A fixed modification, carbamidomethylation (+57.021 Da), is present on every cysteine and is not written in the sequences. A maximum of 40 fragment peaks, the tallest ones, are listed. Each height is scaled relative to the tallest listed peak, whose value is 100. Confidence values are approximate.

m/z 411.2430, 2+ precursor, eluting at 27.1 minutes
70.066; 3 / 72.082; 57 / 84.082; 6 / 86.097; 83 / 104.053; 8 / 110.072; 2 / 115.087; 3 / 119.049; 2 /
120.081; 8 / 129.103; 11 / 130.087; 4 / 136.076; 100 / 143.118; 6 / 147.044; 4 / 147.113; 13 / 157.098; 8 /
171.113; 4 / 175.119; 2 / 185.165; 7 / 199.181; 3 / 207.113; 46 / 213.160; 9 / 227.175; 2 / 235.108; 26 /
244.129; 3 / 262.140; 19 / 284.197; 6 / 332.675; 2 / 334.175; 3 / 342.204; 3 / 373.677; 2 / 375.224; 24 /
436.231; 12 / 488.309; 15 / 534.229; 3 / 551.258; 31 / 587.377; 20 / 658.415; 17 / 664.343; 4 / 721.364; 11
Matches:
- YAVILDK 99%
PTMs: none
Chemical formula: C39H64N8O11
Error: +2.4 ppm
Matched intensity: 82%
Bond coverage: 6 of 6
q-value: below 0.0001
From protein: Glycosyltransferase family 2 protein (GPY51_10495, A0A6L9JIP7)
Position in protein: 201-207
Organism: Photorhabdus laumondii
Stretches of unproven order: none
Ion assignments:
70.066; 3 unknown / 72.082; 57 V immonium / 84.082; 6 K-NH3 immonium / 86.097; 83 L/I immonium / 104.053; 8 unknown / 110.072; 2 unknown / 115.087; 3 unknown / 119.049; 2 unknown /
120.081; 8 unknown / 129.103; 11 y1-H2O / 130.087; 4 y1-NH3 / 136.076; 100 Y immonium / 143.118; 6 internal AV-CO / 147.044; 4 unknown / 147.113; 13 y1 / 157.098; 8 unknown /
171.113; 4 internal AV / 175.119; 2 unknown / 185.165; 7 internal VI-CO / 199.181; 3 internal IL-CO / 207.113; 46 a2 / 213.160; 9 internal VI / 227.175; 2 internal IL / 235.108; 26 b2 /
244.129; 3 y2-H2O / 262.140; 19 y2 / 284.197; 6 internal AVI / 332.675; 2 unknown / 334.175; 3 b3 / 342.204; 3 internal ILD / 373.677; 2 unknown / 375.224; 24 y3 /
436.231; 12 unknown / 488.309; 15 y4 / 534.229; 3 unknown / 551.258; 31 unknown / 587.377; 20 y5 / 658.415; 17 y6 / 664.343; 4 unknown / 721.364; 11 unknown

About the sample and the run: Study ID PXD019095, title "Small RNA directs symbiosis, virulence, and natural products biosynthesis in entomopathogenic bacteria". Sample origin: Photorhabdus laumondii. Protease used: trypsin. The mass spectrometer used for acquisition was Q Exactive.